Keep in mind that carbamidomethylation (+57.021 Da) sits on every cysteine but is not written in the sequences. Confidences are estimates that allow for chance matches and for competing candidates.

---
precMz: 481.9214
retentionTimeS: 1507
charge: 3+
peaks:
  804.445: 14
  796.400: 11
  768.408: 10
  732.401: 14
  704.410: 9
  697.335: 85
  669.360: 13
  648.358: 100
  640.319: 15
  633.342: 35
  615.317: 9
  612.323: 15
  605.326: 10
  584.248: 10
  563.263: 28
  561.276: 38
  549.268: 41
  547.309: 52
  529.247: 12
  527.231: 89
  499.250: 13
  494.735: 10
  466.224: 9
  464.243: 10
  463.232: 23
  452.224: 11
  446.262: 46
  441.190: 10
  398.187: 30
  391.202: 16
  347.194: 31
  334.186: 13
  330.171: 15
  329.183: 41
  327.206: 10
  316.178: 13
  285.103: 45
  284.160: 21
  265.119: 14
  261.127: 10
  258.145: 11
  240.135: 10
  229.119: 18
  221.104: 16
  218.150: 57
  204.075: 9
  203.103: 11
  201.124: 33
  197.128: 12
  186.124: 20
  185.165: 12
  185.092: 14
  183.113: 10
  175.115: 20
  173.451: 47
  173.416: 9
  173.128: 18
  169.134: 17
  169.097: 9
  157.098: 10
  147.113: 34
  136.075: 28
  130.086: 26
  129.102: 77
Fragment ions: 147.113 y1; 218.150 y2; 347.194 y3; 446.262 y4; 547.309 y5; 648.358 y6; 804.445 y8; 285.103 b2; 398.187 b3; 527.231 b4; 640.319 b5; 697.335 b6; 796.400 b7; 129.102 y1-H2O; 130.086 y1-NH3; 201.124 y2-NH3; 329.183 y3-H2O; 330.171 y3-NH3; 221.104 b2-CH4SO; 334.186 b3-CH4SO; 463.232 b4-CH4SO; 732.401 b7-CH4SO; 768.408 a7; 157.098 int(GV); 185.092 int(TT-H2O); 203.103 int(TT); 229.119 int(VE); 240.135 int(GVT-H2O); 258.145 int(GVT); 261.127 int(M(+15.99)L)
Candidates:
1) HM(+15.99)LELGVTTVEAK, 99%
Modified residues: oxidation on M2; Calculated monoisotopic mass: 1442.7439 Da; Error: -1.1 ppm; Share of listed intensity explained: 63%; Bonds covered: 11 of 12; Order not shown by the fragments: H1-M2

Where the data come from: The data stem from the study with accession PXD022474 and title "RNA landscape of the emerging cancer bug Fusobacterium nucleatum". The material is from Fusobacterium nucleatum subsp. nucleatum ATCC 23726. The digestion used trypsin. Peptides were fragmented with HCD and the spectra were recorded on Orbitrap Fusion.